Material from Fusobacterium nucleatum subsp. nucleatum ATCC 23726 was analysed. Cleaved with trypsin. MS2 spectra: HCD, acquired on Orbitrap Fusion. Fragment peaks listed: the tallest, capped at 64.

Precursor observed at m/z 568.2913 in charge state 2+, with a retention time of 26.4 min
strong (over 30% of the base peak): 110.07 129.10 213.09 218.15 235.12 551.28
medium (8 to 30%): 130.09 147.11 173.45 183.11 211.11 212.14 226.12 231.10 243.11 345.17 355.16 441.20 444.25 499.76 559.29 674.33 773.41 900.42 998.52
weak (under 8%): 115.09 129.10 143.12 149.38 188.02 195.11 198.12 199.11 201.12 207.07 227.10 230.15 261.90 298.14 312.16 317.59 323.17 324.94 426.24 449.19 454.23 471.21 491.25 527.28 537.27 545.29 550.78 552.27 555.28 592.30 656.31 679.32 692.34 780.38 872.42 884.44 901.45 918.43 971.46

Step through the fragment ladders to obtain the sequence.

Precursor m/z 568.2913, charge 2+, neutral mass 1134.568 Da.

y series read C-terminus first; origin at water plus a proton (19.018):
y1 147.11: +128.09 = K
y2 218.15: +71.04 = A
y4 444.25: +226.10 = tentatively E + P, order unknown
y5 545.29: +101.04 = T
y7 773.41: +228.12 = tentatively D + L/I, or E + V, order unknown
y9 998.52: +225.11 = tentatively P + Q, order unknown
How far from the last y ion to MH+? 137.06 = H

b series, read from the N-terminus, starting from a proton (1.007):
b2 235.12: +234.11 = tentatively A + Y, or F + S, or H + P, order unknown
b 692.34: +457.22 = an unresolved gap
b 918.43: +226.09 = tentatively E + P, order unknown
Delta (MH+ - H2O - last b): 199.13 = tentatively A + K, order unknown

b 235.12 plus y 998.52 differs from the neutral mass plus two protons by 97.06 = P
b 235.12 plus y 773.41 differs from the neutral mass plus two protons by 128.05 = Q

That gives HPQ[228.12 Da]T[226.09 Da]AK; these steps do not settle the rest.

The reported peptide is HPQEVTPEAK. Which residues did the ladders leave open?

228.12: EV, 228.111 by calculation
226.09: PE, 226.095 by calculation
Total: 1134.567 Da calculated, 1134.568 Da from the precursor.

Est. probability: 99%
Assignments: {"imm H": 110.07, "y1-H2O": 129.10, "y1-NH3": 130.09, "y1": 147.11, "internal PQ-CO": 198.12, "internal TP": 199.11, "y2-NH3": 201.12, "y2": 218.15, "internal PQ": 226.12, "internal PE": 227.10, "b2": 235.12, "internal PEA": 298.14, "b3-H2O": 345.17, "internal PQE": 355.16, "y4-H2O": 426.24, "y4": 444.25, "internal PQEV": 454.23, "y9-NH3++": 491.25, "y9++": 499.76, "y5-H2O": 527.28, "y5": 545.29, "internal PQEVT": 555.28, "prec-H2O++": 559.29, "b6-H2O": 674.33, "b6": 692.34, "y7": 773.41, "y8-NH3": 884.44, "b8-H2O": 900.42, "b8": 918.43, "b9-H2O": 971.46, "y9": 998.52}